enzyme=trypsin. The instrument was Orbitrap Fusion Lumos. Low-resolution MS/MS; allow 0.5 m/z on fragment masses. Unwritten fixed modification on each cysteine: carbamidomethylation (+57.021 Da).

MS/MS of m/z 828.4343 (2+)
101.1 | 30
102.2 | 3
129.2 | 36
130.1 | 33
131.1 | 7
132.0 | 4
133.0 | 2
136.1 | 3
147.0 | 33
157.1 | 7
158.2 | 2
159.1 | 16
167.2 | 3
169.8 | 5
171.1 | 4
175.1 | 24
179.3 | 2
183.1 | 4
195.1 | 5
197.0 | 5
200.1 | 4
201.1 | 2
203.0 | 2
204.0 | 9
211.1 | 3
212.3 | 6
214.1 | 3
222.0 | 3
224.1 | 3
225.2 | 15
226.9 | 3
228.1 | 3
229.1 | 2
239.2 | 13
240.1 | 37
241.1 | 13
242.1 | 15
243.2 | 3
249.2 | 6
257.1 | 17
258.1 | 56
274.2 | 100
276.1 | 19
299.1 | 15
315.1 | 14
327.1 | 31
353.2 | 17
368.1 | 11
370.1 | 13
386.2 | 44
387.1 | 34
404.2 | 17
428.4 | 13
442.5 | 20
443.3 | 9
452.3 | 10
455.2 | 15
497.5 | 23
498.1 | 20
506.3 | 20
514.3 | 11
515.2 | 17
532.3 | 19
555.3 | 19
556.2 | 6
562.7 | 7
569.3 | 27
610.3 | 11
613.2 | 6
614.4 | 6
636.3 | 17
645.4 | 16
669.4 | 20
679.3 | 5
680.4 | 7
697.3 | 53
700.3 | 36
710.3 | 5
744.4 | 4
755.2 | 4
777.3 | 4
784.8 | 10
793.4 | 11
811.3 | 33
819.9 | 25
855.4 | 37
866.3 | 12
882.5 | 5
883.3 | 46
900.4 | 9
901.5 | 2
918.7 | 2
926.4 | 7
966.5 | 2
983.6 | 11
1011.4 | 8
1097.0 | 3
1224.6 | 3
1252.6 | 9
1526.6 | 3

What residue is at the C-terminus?
Lysine, i.e. K.

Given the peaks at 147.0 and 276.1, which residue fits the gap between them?
The gap comes to 129.1. The residue that fits is glutamate (E), residue mass 129.0.

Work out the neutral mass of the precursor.
The expression (m/z − 1.00728) × 2 evaluates to 1654.854 Da.

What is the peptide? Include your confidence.
#1 RAVQNQWQLQQEK [very strong]

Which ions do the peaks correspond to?
a1 (129.2), y1 (147.0), imm W (159.1), a2 (200.1), b2-NH3 (211.1), b2 (228.1), y2-H2O (258.1), y2 (276.1), a3 (299.1), b3 (327.1), y3 (404.2), b4 (455.2), b8²⁺ (506.3), y4-NH3 (515.2), y4 (532.3), b5 (569.3), y5 (645.4), a6 (669.4), b6-H2O (679.3), b6-NH3 (680.4), b6 (697.3), b7-NH3 (866.3), b7 (883.3), b8 (1011.4), a10 (1224.6), b10 (1252.6)

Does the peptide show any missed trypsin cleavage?
No cut occurred after R1, so the count is 1.

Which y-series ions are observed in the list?
y1, y2, y3, y4 and y5.

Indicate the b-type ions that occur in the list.
b2, b3, b4, b5, b6, b7, b8 and b10.

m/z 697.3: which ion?
Ion: b6. m/z: 697.3. Corresponds to the first 6 residues (RAVQNQ), charge 1+.